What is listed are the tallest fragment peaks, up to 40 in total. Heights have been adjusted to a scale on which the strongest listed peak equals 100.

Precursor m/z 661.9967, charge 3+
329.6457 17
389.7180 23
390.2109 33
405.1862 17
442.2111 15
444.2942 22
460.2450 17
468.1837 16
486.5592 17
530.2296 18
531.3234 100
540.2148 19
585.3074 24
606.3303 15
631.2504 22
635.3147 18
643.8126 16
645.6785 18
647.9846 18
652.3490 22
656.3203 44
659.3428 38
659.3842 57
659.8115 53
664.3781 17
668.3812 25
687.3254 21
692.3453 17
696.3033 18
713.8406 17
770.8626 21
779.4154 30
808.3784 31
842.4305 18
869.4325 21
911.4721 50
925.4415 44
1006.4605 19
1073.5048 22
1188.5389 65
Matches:
1. GTGQRPSGQGFDQHSAVVR | highly likely
Chemical formula: C82H130N30O28
Monoisotopic mass: 1982.9671 Da
Precursor error: +0.6 ppm
Stretches of unproven order: G1-Q9, G10-F11, A16-R19
Peak assignments: 389.7180: y(7)-H2O++, 390.2109: y(7)-NH3++, 444.2942: y(4), 468.1837: internal-DQHS, 531.3234: y(5), 656.3203: precursor-NH3+++, 668.3812: y(6), 770.8626: b(15)++, 779.4154: y(7)-NH3, 869.4325: b(9), 911.4721: y(8), 1073.5048: b(11), 1188.5389: b(12)

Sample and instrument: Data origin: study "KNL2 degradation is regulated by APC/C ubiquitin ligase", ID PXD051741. Material from Arabidopsis thaliana was analysed. The sample: extract: IgG bead affinity purification, in-gel tryptic digest. Enzyme: trypsin. Acquisition instrument: maXis.